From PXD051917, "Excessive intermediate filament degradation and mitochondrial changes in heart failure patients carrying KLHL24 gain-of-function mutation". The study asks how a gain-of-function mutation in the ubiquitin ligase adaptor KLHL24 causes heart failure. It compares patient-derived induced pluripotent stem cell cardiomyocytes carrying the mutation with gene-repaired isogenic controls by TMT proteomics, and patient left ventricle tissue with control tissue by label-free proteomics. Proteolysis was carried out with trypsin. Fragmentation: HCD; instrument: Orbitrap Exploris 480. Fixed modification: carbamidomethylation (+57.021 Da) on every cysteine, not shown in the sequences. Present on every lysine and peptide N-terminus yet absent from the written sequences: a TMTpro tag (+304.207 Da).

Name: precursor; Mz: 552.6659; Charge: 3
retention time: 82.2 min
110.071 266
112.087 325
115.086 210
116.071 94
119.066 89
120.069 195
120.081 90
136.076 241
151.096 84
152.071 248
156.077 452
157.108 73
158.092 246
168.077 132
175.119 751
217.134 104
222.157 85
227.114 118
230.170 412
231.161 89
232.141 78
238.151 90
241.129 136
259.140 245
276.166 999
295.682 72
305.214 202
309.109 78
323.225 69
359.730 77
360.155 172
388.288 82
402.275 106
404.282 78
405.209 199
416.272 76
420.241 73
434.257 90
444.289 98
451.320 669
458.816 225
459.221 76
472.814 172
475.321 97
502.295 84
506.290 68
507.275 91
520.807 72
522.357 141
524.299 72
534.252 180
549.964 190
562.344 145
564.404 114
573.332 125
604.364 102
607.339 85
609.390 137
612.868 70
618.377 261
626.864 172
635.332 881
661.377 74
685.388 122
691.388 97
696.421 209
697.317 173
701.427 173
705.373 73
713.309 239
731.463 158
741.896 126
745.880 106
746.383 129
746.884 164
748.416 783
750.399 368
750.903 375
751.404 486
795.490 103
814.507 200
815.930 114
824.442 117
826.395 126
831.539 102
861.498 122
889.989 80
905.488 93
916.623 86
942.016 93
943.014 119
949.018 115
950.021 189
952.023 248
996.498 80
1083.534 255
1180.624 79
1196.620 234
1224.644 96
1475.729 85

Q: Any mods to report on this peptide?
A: No reportable modification.

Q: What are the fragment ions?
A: y1 +K = 451.320, y2 +A = 522.357, y3 +S = 609.390, y4 +S = 696.421, y5 +V = 795.490, b1 +D = 420.241, b2 +S = 507.275, b3 +Q = 635.332, b4 +L = 748.416, b5 +I = 861.498, a3 = 607.339, tag ion = 305.214

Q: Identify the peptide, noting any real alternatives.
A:
  DSQLIVSSAK | 99%

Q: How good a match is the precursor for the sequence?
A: With a calculated m/z of 552.6656, the error comes to +0.5 ppm.

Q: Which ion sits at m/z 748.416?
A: mz=748.416; ion=b4; description=the first 4 residues (DSQL), charge 1+